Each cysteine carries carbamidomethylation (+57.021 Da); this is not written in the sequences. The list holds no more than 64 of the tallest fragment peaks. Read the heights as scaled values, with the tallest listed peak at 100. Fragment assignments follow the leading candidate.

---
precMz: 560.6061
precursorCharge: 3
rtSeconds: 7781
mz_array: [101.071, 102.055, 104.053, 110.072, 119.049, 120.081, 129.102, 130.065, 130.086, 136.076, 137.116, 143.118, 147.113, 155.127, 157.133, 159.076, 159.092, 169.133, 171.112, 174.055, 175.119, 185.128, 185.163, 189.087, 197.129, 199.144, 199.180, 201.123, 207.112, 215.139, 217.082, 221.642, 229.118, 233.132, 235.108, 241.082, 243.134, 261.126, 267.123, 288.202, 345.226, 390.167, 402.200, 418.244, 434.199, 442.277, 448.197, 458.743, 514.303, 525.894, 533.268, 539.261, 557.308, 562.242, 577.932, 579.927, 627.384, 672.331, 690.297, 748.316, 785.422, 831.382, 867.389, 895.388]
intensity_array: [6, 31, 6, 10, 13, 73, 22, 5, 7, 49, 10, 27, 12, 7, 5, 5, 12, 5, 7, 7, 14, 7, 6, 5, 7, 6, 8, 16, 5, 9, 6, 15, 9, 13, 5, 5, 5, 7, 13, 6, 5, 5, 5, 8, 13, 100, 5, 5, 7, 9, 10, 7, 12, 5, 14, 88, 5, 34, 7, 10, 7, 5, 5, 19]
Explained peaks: 175.119 = y_1 +R, 288.202 = y_2 +L, 345.226 = y_3 +G, 442.277 = y_4 +P, 221.642 = y_4^2, 557.308 = y_5 +D, 672.331 = y_6 +D, 785.422 = y_7 +L, 261.126 = b_2 +M(ox)L, 390.167 = b_3 +E, 748.316 = b_6 +KDD, 895.388 = b_7 +F, 448.197 = b_7^2, 197.129 = b_2-CH4SO, 233.132 = a_2, 867.389 = a_7, 102.055 = imm E, 104.053 = imm M, 120.081 = imm F
Sequence: M(ox)LEKDDFLDDPGLR (confident, 99%)
Chemical formula: C72H114N18O26S
Theoretical neutral mass: 1678.7872 Da
Error: +5.5 ppm
Source protein: DNA-directed RNA polymerase III subunit RPC4 (POLR3D, P05423)
Position in protein: 157-170
Species: Homo sapiens
Observed mass: 1678.796 Da
Residues whose order the peaks leave open: M1-L2, K4-D6

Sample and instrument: Source organism: Homo sapiens. Sample details: material: prostate tissue (FFPE); method: Super-SILAC spike-in, Q Exactive; extract: whole cell protein extract, FASP, SAX fractionated. For digestion, trypsin was used. Dissociation method: HCD.